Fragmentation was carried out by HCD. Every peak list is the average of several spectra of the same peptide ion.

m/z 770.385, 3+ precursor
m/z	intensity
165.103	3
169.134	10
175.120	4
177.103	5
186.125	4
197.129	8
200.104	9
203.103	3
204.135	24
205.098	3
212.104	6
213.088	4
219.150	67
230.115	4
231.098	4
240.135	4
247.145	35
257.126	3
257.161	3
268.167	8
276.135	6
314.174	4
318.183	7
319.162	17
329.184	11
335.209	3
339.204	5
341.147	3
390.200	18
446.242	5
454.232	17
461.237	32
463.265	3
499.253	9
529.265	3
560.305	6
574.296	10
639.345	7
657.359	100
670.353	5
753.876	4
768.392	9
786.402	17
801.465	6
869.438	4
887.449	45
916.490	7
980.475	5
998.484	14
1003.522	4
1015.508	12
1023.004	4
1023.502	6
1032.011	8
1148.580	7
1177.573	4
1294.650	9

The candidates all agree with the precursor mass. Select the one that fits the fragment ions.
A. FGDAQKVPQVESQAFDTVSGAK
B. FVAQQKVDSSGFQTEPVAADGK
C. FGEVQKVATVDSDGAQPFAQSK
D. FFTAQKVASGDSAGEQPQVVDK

B, which is FVAQQKVDSSGFQTEPVAADGK. The counts of b and y ions that match are 2 for A, 19 for B, 1 for C and 0 for D.

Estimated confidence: 0.99
Fragment matches: internal PV-28 = 169.134; internal GF-28 = 177.103; y2-18 = 186.125; internal PV = 197.129; internal AQ = 200.104; internal TE-28 = 203.103; y2 = 204.135; internal GF = 205.098; internal QT-18 = 212.104; internal TE-18 = 213.088; a2 = 219.150; internal QT = 230.115; internal TE = 231.098; b2 = 247.145; internal QQ = 257.126; internal QK = 257.161; internal PVA = 268.167; internal FQ = 276.135; b3 = 318.183; y3 = 319.162; y7^2+ = 329.184; internal PVAA = 339.204; y4 = 390.200; b4 = 446.242; internal PVAAD = 454.232; y5 = 461.237; y10-18^2+ = 499.253; y6 = 560.305; b5 = 574.296; y7-18 = 639.345; y7 = 657.359; y8-18 = 768.392; y8 = 786.402; b7 = 801.465; y9-18 = 869.438; y9 = 887.449; b8 = 916.490; y10-17 = 998.484; b9 = 1003.522; y10 = 1015.508; y20-18^2+ = 1023.004; y20-17^2+ = 1023.502; y20^2+ = 1032.011; b12 = 1294.650